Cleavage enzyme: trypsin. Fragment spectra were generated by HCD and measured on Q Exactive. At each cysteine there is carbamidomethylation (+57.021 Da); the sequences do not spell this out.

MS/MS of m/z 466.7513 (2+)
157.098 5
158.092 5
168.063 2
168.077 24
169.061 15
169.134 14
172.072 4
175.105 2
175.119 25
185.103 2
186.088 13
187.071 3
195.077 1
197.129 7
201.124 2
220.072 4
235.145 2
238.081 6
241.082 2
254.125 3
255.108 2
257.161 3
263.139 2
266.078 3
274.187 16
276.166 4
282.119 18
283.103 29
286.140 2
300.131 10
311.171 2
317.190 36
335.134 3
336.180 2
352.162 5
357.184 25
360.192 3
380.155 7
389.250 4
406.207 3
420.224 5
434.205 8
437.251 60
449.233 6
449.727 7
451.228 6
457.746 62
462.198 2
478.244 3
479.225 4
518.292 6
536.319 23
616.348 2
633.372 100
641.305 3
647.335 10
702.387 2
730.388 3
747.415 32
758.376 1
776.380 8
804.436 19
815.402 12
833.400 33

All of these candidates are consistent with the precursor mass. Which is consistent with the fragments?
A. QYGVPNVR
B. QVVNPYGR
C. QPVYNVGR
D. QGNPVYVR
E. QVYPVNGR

D, QGNPVYVR.

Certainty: 0.99
Fragment annotation:
175.119 → y_1
274.187 → y_2
437.251 → y_3
536.319 → y_4
633.372 → y_5
317.190 → y_5(2+)
747.415 → y_6
804.436 → y_7
186.088 → b_2
300.131 → b_3
758.376 → b_7
257.161 → y_2-NH3
420.224 → y_3-NH3
616.348 → y_5-NH3
730.388 → y_6-NH3
168.077 → b_2-H2O
169.061 → b_2-NH3
282.119 → b_3-H2O
283.103 → b_3-NH3
380.155 → b_4-NH3
478.244 → b_5-H2O
479.225 → b_5-NH3
641.305 → b_6-H2O
158.092 → a_2
457.746 → prec-H2O(2+)
169.134 → internal-PV-CO
172.072 → internal-GN
197.129 → internal-PV
235.145 → internal-VY-CO
263.139 → internal-VY
311.171 → internal-NPV
360.192 → internal-PVY